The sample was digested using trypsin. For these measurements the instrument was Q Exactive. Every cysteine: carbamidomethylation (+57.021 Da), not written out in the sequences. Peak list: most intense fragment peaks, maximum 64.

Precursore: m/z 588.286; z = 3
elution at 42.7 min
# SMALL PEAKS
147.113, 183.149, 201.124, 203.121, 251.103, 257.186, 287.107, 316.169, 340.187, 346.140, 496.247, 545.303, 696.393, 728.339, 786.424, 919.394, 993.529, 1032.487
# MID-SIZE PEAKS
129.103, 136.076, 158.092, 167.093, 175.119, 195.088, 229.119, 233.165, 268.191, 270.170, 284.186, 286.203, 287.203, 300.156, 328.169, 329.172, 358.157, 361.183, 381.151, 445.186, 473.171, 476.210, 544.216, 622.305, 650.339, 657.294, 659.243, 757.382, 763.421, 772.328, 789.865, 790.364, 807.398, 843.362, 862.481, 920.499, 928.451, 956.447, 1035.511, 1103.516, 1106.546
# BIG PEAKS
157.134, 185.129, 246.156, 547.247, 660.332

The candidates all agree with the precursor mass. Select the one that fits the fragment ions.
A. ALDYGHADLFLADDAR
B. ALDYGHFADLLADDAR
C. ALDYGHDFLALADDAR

Option A. b and y ions matched to peaks: 18 for A, 13 for B and 16 for C.

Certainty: confident
Explained peaks:
136.076 → Imm-Y
157.134 → a(2)
158.092 → y(1)-NH3
167.093 → int(GH-CO)
175.119 → y(1)
185.129 → b(2)
195.088 → int(GH)
201.124 → int(LD-CO)
229.119 → int(LD)
246.156 → y(2)
300.156 → b(3)
361.183 → y(3)
381.151 → int(GHAD)
476.210 → y(4)
547.247 → y(5)
622.305 → y(11)++
657.294 → b(6)
660.332 → y(6)
728.339 → b(7)
789.865 → y(14)++
790.364 → y(14)++ isotope
807.398 → y(7)
843.362 → b(8)
928.451 → a(9)
956.447 → b(9)
1035.511 → y(9)
1103.516 → b(10)
1106.546 → y(10)